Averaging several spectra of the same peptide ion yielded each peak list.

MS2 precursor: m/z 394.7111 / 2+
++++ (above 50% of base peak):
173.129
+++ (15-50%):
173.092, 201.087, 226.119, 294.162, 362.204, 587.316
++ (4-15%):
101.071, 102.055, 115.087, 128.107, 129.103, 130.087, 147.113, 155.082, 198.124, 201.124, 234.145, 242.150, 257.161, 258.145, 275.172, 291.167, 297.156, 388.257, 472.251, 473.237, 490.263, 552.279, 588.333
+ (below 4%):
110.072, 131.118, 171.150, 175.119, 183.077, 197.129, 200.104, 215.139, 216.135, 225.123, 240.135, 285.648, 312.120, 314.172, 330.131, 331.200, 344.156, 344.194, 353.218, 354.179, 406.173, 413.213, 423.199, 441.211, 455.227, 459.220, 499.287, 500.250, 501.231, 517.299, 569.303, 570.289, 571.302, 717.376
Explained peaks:
147.11 y1+ +K
275.17 y2+ +Q
388.26 y3+ +L
517.30 y4+ +E
588.33 y5+ +A
717.38 y6+ +E
201.09 b2+ +AE
129.10 y1-H2O+
130.09 y1-NH3+
257.16 y2-H2O+
258.15 y2-NH3+
499.29 y4-H2O+
183.08 b2-H2O+
173.09 a2+
312.12 internal EAE-H2O
314.17 internal AEL
330.13 internal EAE
101.07 immonium Q
102.06 immonium E
Proposed sequence: AEAELQK
Conf.: very high
Competing matches: n/a
Theoretical neutral mass: 787.4076 Da | From protein: Lon protease (lon, P0A9M0) | Position in protein: 271-277 | Order taken from the database: none

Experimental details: The biological source of the sample is Escherichia coli. Dissociation method: HCD.